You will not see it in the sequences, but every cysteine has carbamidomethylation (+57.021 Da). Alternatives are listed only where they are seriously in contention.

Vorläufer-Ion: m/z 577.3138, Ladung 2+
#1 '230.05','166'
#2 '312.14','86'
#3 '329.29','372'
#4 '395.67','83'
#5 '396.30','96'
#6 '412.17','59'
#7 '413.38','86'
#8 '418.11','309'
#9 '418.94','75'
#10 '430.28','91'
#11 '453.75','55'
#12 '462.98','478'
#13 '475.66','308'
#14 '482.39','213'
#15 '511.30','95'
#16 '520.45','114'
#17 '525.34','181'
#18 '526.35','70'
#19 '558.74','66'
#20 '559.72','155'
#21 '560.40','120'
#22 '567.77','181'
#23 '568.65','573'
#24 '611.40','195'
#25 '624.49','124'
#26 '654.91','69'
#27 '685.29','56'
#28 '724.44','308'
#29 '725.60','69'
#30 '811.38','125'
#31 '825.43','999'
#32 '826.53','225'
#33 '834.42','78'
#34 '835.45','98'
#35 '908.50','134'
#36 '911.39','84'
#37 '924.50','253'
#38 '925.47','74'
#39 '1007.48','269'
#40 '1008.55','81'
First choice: NDVTLEHVVK, near certain, 99%
Modifications: none | Precursor error: -0.7 ppm | Matched intensity: 70% | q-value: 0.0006
Peaks accounted for: y4 at 482.39, y5 at 611.40, y6 at 724.44, y7 at 825.43, y8 at 924.50, y8^2+ at 462.98, y9^2+ at 520.45, b2 at 230.05, b3 at 329.29, b4 at 430.28, b8 at 908.50, b9 at 1007.48, y8-H2O^2+ at 453.75, b3-NH3 at 312.14, b4-H2O at 412.17, b5-H2O at 525.34, y7^2+ or b4-NH3 at 413.38, parent-H2O^2+ at 568.65, y6 iso1 at 725.60, y7 iso1 at 826.53, y8 iso1 at 925.47, b9 iso1 at 1008.55

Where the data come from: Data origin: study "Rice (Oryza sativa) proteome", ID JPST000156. Sampled organism(s): Oryza sativa. Sample conditions: material: undifferentiated cultured cells; extract: tryptic digest. Digestion protease: trypsin. Instrument for these spectra: LTQ Orbitrap. MS2 resolution: low (0.5 m/z tolerance).